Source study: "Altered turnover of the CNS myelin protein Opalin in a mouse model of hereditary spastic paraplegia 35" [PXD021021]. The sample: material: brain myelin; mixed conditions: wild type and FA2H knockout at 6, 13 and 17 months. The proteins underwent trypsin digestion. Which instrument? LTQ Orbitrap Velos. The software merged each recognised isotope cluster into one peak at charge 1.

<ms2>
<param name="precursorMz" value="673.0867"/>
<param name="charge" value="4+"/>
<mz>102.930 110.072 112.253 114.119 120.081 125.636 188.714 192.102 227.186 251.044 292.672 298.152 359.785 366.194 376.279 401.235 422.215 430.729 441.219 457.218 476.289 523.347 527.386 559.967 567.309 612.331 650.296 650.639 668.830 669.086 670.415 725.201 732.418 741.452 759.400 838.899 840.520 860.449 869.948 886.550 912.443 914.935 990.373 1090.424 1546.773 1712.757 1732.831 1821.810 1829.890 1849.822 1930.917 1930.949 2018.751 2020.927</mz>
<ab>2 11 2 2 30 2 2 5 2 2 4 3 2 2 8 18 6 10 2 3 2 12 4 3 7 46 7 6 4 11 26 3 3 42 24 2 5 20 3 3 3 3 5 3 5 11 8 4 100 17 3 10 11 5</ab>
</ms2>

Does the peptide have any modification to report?
Yes. Modification(s): a TMT 6/10/11-plex tag on the N-terminus, propionamide on C11 and a TMT 6/10/11-plex tag on K19.

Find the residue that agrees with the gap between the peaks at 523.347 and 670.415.
It works out to 147.068, which fits phenylalanine (F) (residue mass 147.068).

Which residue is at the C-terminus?
Lysine, symbol K.

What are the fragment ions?
* 1829.890 = y13
* 612.331 = b4
* 741.452 = y4
* 120.081 = immonium F
* 670.415 = y3
* 759.400 = b5
* 860.449 = b6
* 401.235 = b2
* 1849.822 = b14
* 523.347 = y2
* 110.072 = immonium H
* 669.086 = prec-NH3^4+i
* 1712.757 = b13
* 376.279 = y1
* 1732.831 = y12
* 650.296 = b15^3
* 1546.773 = y10
* 840.520 = y5
* 668.830 = prec-NH3^4

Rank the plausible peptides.
[TMT6plex]-GNPNFTPGEHC[Propionamide]EEHVAFFK[TMT6plex]
Est. probability: 99%
Not ruled out: none

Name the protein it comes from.
Regulator of MON1-CCZ1 complex (Rmc1, Q8VC42), residues 625 to 643.

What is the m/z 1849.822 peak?
mz=1849.822; ion=b14; description=the first 14 residues (GNPNFTPGEHCEEH), charge 1+

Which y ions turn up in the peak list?
y1, y2, y3, y4, y5, y10, y12 and y13.